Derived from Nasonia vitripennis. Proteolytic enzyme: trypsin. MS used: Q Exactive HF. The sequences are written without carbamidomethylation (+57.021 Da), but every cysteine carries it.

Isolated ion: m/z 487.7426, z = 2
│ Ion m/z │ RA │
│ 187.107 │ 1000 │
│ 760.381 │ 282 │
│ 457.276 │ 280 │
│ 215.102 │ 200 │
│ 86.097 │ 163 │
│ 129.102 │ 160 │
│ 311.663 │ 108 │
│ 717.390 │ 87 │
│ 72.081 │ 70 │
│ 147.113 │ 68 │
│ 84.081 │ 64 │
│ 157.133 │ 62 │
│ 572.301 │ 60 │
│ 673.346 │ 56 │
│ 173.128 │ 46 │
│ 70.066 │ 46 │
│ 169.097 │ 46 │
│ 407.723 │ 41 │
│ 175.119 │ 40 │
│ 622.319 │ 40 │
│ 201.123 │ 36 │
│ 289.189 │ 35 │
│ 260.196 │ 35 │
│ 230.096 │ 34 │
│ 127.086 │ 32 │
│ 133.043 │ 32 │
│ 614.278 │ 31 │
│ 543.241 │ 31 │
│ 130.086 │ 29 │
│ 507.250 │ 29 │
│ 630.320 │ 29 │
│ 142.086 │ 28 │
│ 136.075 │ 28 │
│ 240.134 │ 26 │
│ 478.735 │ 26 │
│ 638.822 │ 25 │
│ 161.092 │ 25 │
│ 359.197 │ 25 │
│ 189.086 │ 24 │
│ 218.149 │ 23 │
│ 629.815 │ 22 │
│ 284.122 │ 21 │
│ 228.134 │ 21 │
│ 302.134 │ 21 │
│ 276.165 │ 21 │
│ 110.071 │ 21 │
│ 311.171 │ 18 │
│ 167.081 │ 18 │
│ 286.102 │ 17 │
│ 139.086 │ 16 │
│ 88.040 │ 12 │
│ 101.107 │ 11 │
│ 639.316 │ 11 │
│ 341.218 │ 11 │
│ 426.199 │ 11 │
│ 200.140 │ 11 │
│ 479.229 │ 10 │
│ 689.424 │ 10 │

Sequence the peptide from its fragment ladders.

The precursor m/z of 487.7426 at charge 2+ translates to a neutral mass of 973.471 Da.

y fragments, read from the C-terminus, starting with one water and one proton (19.018):
y1 147.113: +128.095 = K
y2 218.149: +71.036 = A
y3 289.189: +71.040 = A
y5 457.276: +168.087 = a gap, perhaps A + P
y6 572.301: +115.025 = D
y7 673.346: +101.045 = T
y8 760.381: +87.035 = S
Last y ion to MH+: 214.10 = a gap, perhaps D + V

Starting from a proton (1.007), the b series reads from the N-terminus:
b2 215.102: +214.095 = a gap, perhaps D + V
b3 302.134: +87.032 = S

What the steps support is (214.095 Da)STD(168.087 Da)AAK; they leave the rest open.

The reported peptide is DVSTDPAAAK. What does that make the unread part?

214.095 Da is DV, whose residues add up to 214.095.
168.087 Da is PA, whose residues add up to 168.090.
Peptide mass: 973.472 Da (calculated).

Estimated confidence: 99%
Assigned peaks: immonium P = 70.066, immonium V = 72.081, immonium K-NH3 = 84.081, a1+ = 88.040, immonium K = 101.107, y1-H2O+ = 129.102, y1-NH3+ = 130.086, y1+ = 147.113, int ST-CO = 161.092, int PA = 169.097, a2+ = 187.107, int ST = 189.086, y2-H2O+ = 200.140, y2-NH3+ = 201.123, b2+ = 215.102, y2+ = 218.149, int PAA = 240.134, b3-H2O+ = 284.122, y3+ = 289.189, b3+ = 302.134, int PAAA = 311.171, y5+ = 457.276, prec-H2O++ = 478.735, prec-NH3++ = 479.229, y6+ = 572.301, y7+ = 673.346, y8+ = 760.381